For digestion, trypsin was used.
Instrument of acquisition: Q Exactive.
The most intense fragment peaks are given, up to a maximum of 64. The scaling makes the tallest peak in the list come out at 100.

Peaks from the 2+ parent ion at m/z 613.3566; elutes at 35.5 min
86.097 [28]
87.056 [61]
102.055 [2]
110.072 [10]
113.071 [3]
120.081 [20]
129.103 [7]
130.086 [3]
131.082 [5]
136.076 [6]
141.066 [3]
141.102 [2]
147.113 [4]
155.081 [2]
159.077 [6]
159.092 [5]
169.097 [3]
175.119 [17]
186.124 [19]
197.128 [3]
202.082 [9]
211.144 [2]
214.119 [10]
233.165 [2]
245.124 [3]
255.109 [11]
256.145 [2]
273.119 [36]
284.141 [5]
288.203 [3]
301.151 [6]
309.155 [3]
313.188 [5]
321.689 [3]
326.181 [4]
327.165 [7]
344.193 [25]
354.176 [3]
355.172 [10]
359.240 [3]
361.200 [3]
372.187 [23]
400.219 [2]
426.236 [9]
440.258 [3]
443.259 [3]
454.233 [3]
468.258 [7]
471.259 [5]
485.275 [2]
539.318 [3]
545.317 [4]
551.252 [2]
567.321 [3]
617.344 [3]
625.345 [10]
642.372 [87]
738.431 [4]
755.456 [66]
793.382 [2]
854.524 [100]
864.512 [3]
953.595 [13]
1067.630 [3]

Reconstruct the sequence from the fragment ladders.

For the precursor at m/z 613.3566 in charge state 2+, the neutral mass is 1224.699 Da.

Series: y; read from: C-terminus; start: water plus a proton (19.018):
y1 175.119: +156.101 = R
y2 288.203: +113.084 = L/I
y3 359.240: +71.037 = A
y4 545.317: +186.077 = W
y5 642.372: +97.055 = P
y6 755.456: +113.084 = L/I
y7 854.524: +99.068 = V
y8 953.595: +99.071 = V
y9 1067.630: +114.035 = N
Last y -> MH+ (whole peptide): 158.08 = a gap, perhaps A + S, or G + T

With a proton (1.007) as the starting point, the b ladder from the N-terminus reads:
b2 159.077: +158.070 = a gap, perhaps A + S, or G + T
b3 273.119: +114.042 = N
b4 372.187: +99.068 = V
b5 471.259: +99.072 = V

Result: <gap 158.070>NVVLPWALR, incomplete where a mass is shown. Leu and Ile weigh the same, so both are written L.

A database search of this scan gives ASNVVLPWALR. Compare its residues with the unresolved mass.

- AS: calculated 158.069, observed 158.070
Total: 1224.698 Da calculated, 1224.699 Da from the precursor.

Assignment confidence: 99%
Annotation: immonium L/I = 86.097, immonium N = 87.056, a2 = 131.082, b2-H2O = 141.066, b2 = 159.077, immonium W = 159.092, y1 = 175.119, int(NV-CO) = 186.124, int(SN) = 202.082, int(LP) = 211.144, int(NV) = 214.119, a3 = 245.124, b3-H2O = 255.109, int(PW-CO) = 256.145, b3 = 273.119, int(PW) = 284.141, y2 = 288.203, int(SNV) = 301.151, int(NVV) = 313.188, y5(2+) = 321.689, a4 = 344.193, b4-H2O = 354.176, y3 = 359.240, b4 = 372.187, int(SNVV) = 400.219, a5 = 443.259, b5-NH3 = 454.233, int(LPWA) = 468.258, b5 = 471.259, y4 = 545.317, y5-NH3 = 625.345, y5 = 642.372, y6-NH3 = 738.431, y6 = 755.456, y7 = 854.524, y8 = 953.595, y9 = 1067.630